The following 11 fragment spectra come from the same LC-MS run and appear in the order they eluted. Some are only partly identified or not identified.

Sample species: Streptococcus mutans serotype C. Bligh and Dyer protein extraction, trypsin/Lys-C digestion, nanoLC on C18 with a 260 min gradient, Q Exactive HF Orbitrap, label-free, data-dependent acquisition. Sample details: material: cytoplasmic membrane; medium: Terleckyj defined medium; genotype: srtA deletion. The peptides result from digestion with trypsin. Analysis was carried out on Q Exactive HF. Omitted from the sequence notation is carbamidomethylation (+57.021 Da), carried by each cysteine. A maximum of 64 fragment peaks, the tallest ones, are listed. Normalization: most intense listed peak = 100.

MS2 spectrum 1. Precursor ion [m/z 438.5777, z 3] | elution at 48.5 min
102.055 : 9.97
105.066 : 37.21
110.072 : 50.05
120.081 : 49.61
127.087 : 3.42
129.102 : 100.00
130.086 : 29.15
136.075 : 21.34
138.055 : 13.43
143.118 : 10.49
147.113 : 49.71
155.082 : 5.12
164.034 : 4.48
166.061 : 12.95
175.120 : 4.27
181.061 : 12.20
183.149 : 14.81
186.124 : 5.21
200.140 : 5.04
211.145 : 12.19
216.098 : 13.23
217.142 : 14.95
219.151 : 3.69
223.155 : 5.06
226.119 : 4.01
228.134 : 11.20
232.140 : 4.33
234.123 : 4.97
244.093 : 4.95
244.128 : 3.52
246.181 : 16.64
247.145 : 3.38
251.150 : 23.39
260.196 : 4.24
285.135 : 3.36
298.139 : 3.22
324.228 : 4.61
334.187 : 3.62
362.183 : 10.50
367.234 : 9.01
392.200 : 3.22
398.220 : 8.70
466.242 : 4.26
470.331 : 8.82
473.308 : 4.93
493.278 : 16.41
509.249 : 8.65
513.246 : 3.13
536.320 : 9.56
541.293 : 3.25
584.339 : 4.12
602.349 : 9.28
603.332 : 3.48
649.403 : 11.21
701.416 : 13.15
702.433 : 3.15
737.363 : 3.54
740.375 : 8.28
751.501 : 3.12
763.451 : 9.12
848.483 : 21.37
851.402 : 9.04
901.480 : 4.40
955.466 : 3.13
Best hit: SQIHFVENIVK
Estimated probability: 99%
Peaks accounted for: 129.102 y1-H2O, 110.072 imm. H, 147.113 y1, 120.081 imm. F, 130.086 y1-NH3, 848.483 y7, 246.181 y2, 493.278 y8++, 216.098 b2, 701.416 y6, 102.055 imm. E, 602.349 y5, 398.220 int IHF, 473.308 y4, 466.242 b4, 584.339 y5-H2O, 955.466 b8, 513.246 int HFVE

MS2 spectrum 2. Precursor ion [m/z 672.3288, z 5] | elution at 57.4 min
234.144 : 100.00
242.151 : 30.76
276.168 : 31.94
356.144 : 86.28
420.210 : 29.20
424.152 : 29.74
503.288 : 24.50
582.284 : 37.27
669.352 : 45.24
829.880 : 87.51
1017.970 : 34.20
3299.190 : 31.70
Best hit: LAINEAGISPEEVNYVNAHGTSTQANEKGESK
Estimated probability: 60%
Peaks accounted for: 234.144 y2, 829.880 y16++, 356.144 int PEE, 669.352 b7, 1017.970 y19++, 242.151 int AGI, 420.210 y4

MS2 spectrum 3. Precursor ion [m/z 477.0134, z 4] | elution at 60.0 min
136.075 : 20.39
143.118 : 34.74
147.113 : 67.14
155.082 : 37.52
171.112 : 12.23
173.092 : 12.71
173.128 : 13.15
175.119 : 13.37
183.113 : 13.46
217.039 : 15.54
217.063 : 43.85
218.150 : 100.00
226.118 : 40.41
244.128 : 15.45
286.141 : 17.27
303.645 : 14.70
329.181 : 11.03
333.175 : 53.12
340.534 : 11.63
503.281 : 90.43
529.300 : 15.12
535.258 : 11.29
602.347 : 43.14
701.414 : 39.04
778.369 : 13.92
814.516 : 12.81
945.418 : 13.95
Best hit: EALDKFGSDKIVVGIDAK
Estimated probability: 90%
Peaks accounted for: 218.150 y2, 503.281 y5, 147.113 y1, 333.175 y3, 602.347 y6, 701.414 y7, 143.118 int GI-CO, 286.141 int GID, 244.128 int DK, 945.418 b9-H2O, 173.092 a2, 171.112 int GI

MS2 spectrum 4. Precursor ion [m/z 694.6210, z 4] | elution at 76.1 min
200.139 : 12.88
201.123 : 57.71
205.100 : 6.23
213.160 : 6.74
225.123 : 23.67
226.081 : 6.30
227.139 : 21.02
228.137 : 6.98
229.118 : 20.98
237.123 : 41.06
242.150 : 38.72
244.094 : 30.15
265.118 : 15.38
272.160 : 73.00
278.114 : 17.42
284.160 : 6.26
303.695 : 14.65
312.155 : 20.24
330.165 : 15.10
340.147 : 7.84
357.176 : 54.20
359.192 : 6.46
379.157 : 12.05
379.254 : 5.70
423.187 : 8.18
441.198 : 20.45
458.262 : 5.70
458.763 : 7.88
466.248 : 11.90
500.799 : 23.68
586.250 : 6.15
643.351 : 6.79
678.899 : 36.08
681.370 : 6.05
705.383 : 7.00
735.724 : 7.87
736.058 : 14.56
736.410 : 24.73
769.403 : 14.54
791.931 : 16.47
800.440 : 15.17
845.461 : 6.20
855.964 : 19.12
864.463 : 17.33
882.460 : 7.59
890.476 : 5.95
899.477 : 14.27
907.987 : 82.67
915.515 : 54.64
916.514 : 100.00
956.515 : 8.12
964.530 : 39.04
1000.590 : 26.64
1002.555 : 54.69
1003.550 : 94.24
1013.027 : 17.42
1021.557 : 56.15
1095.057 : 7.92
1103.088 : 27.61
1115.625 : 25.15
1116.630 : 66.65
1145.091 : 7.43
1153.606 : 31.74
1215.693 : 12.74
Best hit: IQDLTYNLSQQDKIDNELTVIRR
Estimated probability: 99%
Peaks accounted for: 907.987 y15++, 201.123 int LS, 1021.557 y17++, 357.176 b3, 237.123 int TY-CO, 964.530 y16++, 242.150 b2, 678.899 y11++, 1153.606 y19++, 244.094 int QD, 1103.088 y18++, 1000.590 y8, 1115.625 y9, 736.410 y12++, 500.799 y8++, 225.123 b2-NH3, 229.118 int DL, 312.155 int DLT-H2O, 855.964 y14-NH3++, 278.114 int YN, 1013.027 y17-NH3++, 864.463 y14++, 791.931 y13-NH3++, 265.118 int TY, 800.440 y13++, 330.165 int DLT, 736.058 y18+++ isotope, 769.403 y19+++, 899.477 y15-NH3++, 735.724 y18+++, 340.147 b3-NH3, 1145.091 y19-NH3++, 643.351 y16+++, 213.160 int VI, 681.370 y17+++, 379.254 y6++

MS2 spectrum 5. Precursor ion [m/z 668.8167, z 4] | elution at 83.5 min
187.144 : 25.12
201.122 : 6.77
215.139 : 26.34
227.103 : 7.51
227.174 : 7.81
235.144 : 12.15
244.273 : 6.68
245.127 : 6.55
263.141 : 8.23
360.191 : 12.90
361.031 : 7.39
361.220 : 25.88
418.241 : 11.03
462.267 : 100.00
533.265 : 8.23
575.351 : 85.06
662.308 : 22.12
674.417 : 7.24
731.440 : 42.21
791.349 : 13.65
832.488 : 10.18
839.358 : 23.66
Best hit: ITYVEGDKSHMDWDYTGVLTSVR
Estimated probability: 90%
Peaks accounted for: 462.267 y4, 575.351 y5, 731.440 y7, 215.139 b2, 361.220 y3, 187.144 a2, 839.358 b14++, 360.191 b3-H2O, 235.144 int YV-CO, 832.488 y8, 263.141 int YV, 674.417 y6

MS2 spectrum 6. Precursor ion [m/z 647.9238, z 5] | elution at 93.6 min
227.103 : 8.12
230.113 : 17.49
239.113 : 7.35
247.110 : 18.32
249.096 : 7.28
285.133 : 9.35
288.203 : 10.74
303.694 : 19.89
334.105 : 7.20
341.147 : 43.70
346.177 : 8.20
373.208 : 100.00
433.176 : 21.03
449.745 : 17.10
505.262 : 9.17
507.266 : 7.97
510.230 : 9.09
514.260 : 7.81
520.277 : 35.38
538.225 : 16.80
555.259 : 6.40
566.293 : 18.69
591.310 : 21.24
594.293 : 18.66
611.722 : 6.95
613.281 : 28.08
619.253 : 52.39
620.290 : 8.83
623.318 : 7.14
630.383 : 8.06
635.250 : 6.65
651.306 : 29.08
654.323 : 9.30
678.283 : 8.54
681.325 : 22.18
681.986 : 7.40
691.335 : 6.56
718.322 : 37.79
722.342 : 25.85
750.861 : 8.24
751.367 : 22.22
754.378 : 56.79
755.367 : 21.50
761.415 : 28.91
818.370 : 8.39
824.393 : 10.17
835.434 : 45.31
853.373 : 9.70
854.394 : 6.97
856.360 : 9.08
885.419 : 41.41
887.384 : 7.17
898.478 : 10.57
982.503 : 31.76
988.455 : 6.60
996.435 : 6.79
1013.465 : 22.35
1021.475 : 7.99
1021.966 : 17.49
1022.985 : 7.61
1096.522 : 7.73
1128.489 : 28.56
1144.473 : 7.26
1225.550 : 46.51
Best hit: VLGEVDHLAIFPATHFMTNDEHMEVAIAK
Estimated probability: 60%
Peaks accounted for: 761.415 y7, 681.325 y18+++, 449.745 y8++, 898.478 y8, 505.262 y9-H2O++, 620.290 y11-NH3++, 818.370 y14++, 630.383 y6, 1021.475 y18++, 514.260 y9++, 1096.522 b20-NH3++
Likely co-fragmented peptide: VM(ox)ADWVPDQMYAFPEK/3 at m/z 648.29, with 247.110 b2, 373.208 y3, 433.176 b4, 520.277 y4, 591.310 y5, 619.253 b5, 718.322 b6, 754.378 y6, 885.419 y7, 1225.550 y10

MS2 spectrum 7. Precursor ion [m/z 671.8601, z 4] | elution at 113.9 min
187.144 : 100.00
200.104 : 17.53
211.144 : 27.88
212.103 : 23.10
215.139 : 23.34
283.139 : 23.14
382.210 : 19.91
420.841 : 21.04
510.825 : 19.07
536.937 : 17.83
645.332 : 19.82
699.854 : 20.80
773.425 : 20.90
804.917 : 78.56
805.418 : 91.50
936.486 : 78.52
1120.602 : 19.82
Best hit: TIFGYPGGAVLPLYDAIYKQDNIR
Estimated probability: 90%
Peaks accounted for: 187.144 a2, 805.418 y13++ isotope, 804.917 y13++, 936.486 y7, 211.144 int LP, 215.139 b2, 283.139 int PGGA, 212.103 int PGG, 773.425 y6, 699.854 y11++, 382.210 int PGGAV, 645.332 y5, 1120.602 y9

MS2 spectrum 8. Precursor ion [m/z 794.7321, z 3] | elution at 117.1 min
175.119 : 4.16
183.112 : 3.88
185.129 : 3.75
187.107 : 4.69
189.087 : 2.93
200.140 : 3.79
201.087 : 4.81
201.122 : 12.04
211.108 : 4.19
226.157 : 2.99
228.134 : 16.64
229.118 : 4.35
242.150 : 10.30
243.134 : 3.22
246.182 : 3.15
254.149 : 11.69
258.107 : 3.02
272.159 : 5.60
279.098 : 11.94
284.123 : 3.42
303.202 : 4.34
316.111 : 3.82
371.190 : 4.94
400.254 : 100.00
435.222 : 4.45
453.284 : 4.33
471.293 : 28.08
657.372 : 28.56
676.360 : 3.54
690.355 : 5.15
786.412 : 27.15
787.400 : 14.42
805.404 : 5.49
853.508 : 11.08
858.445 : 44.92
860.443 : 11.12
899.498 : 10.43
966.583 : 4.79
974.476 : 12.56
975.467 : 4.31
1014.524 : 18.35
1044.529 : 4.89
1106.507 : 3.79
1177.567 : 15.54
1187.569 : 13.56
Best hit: LASYIQEVDSVYDIEWAPGVK
Estimated probability: 99%
Peaks accounted for: 400.254 y4, 657.372 y6, 471.293 y5, 786.412 y7, 1014.524 y9, 1177.567 y10, 787.400 b7-H2O, 974.476 y17++, 201.122 int EV-CO, 279.098 int YD, 254.149 b3-H2O, 899.498 y8, 242.150 int IQ, 272.159 b3, 805.404 b7, 371.190 int IQE, 187.107 int SV, 435.222 b4, 229.118 int EV, 303.202 y3, 211.108 int EV-H2O, 185.129 b2, 676.360 b6, 243.134 int IE, 246.182 y2, 258.107 int QE

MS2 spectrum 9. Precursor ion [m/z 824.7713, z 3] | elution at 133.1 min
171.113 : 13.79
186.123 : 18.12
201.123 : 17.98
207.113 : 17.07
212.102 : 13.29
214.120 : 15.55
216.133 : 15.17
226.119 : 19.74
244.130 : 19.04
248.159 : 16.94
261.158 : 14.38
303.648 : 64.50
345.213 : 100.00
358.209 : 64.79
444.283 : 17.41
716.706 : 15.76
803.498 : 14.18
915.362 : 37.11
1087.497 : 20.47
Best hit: AYHDLEDALKDIDAVLFVVPTK
Estimated probability: 60%
Peaks accounted for: 345.213 y3, 444.283 y4, 207.113 a2, 248.159 y2, 803.498 y7

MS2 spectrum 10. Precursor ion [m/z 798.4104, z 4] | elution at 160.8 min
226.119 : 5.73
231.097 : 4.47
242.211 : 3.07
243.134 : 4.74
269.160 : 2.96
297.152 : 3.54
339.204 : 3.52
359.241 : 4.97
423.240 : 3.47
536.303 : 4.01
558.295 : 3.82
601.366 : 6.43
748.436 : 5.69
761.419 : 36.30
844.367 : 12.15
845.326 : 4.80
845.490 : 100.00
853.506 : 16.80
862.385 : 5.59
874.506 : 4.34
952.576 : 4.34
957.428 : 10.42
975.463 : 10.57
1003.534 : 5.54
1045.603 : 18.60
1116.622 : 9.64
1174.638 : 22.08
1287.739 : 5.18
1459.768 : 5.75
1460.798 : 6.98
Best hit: AATTTDSDVIITEVGGTVGDIESLPFLEALR
Estimated probability: 90%
Peaks accounted for: 845.490 y7, 1174.638 y10, 1045.603 y9, 844.367 b9-H2O, 975.463 b10, 601.366 y5, 1459.768 y13, 226.119 b3-H2O, 748.436 y6, 862.385 b9, 1287.739 y11, 359.241 y3, 243.134 int IE, 231.097 int TE, 558.295 int PFLEA, 423.240 y7++

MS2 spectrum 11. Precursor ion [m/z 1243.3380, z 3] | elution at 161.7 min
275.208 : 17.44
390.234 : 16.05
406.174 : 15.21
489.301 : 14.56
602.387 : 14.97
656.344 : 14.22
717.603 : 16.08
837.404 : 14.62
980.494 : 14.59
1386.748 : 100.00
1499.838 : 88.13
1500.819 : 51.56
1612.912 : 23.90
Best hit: GNYAIEGINELRDEVDTLLIISNNNLLEIVDKK
Estimated probability: 90%
Peaks accounted for: 1386.748 y12, 1499.838 y13, 1612.912 y14, 275.208 y2, 390.234 y3, 406.174 b4, 602.387 y5, 837.404 b15++, 489.301 y4